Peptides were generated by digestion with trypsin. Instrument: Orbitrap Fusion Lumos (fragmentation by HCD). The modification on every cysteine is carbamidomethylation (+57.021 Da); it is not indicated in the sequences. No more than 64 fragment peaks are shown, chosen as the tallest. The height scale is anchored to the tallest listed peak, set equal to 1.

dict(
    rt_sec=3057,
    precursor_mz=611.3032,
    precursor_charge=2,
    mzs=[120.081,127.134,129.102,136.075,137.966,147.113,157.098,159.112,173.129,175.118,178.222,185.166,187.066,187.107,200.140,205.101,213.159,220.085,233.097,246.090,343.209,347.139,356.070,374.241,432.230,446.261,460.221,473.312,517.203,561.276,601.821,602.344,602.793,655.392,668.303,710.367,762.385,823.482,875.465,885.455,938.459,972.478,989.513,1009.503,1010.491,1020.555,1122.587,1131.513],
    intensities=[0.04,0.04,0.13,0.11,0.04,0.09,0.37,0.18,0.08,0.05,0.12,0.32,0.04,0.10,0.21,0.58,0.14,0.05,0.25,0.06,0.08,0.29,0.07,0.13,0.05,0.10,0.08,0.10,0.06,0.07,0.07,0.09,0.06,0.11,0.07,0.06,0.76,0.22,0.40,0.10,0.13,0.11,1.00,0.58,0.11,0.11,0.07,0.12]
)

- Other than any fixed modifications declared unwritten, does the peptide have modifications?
  No, none.

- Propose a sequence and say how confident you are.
  TMNICEVGAVK [confident]

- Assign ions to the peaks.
  129.10,y1-H2O+
147.11,y1+
157.10,VG internal
205.10,a2+
233.10,b2+
246.09,MN internal
347.14,b3+
374.24,y4+
432.23,a4+
460.22,b4+
473.31,y5+
602.34,y6+
602.79,precursor-NH3++
762.39,y7+
875.47,y8+
972.48,y9-NH3+
989.51,y9+

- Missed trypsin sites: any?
  Missed sites: 0.